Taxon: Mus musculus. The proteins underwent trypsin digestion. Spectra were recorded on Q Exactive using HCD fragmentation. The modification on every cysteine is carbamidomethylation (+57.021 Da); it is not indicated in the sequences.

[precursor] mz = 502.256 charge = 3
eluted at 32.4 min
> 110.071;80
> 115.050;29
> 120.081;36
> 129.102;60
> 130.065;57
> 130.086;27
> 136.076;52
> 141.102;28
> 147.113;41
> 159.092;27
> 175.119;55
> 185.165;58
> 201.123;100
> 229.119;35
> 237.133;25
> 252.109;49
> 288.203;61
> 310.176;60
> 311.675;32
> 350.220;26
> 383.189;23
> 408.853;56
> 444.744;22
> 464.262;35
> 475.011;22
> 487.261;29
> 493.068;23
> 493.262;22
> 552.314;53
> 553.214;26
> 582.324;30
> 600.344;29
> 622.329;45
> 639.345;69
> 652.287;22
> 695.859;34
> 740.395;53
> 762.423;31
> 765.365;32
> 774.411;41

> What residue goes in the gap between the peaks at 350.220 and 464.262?
The spacing of 114.042 matches asparagine (N), whose residue mass is 114.043.

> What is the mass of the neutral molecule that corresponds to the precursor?
Neutral mass: 1503.746 Da; formula: (m/z − 1.00728) × 3.

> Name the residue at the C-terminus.
Lysine, written K.

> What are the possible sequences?
IVHNWDTSK[+114.0429]YK
Confidence: 99%

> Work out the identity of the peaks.
110.071 Imm-H; 129.102 y1-H2O; 130.086 y1-NH3; 136.076 Imm-Y; 147.113 y1; 159.092 Imm-W; 185.165 a2; 237.133 int. VH; 252.109 int. HN; 310.176 y2; 350.220 b3; 383.189 b6 2+; 464.262 b4; 552.314 y3; 553.214 int. HNWD; 622.329 y4-NH3; 639.345 y4; 740.395 y5; 765.365 b6